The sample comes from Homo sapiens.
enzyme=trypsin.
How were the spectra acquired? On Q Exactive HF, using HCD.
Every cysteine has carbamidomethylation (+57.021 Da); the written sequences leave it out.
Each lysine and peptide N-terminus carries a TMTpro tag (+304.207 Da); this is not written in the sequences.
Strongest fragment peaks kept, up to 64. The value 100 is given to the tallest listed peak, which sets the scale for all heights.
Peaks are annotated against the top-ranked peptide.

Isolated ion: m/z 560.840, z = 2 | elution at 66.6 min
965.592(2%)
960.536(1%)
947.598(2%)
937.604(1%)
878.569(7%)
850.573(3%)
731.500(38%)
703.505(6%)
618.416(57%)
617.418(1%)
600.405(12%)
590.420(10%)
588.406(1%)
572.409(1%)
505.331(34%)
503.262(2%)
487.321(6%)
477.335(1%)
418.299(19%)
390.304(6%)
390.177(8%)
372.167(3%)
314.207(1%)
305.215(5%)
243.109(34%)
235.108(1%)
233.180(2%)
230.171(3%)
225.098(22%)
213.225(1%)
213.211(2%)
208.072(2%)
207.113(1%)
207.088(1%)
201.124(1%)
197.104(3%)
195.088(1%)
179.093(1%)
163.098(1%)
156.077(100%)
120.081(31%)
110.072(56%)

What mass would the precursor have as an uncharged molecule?
The value is 1119.665 Da, the product of (m/z − 1.00728) and 2.

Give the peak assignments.
imm H (110.072); imm F (120.081); y1 (156.077); int(SL) (201.124); int(FS-CO) (207.113); y2-H2O (225.098); int(FS) (235.108); y2 (243.109); cleaved tag (305.215); int(SLI) (314.207); y3-H2O (372.167); y3 (390.177); a1 (390.304); b1 (418.299); a2 (477.335); b2-H2O (487.321); y4 (503.262); b2 (505.331); a3 (590.420); b3-H2O (600.405); b3 (618.416); a4 (703.505); b4 (731.500); a5 (850.573); b5 (878.569); a6 (937.604); b6-H2O (947.598); b6 (965.592)

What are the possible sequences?
LSLIFSH - 99%

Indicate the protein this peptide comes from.
E3 ubiquitin-protein ligase CBL (CBL, P22681), residues 154 to 160 (shared; other genes: 1).

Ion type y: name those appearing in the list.
y1, y2, y3 and y4.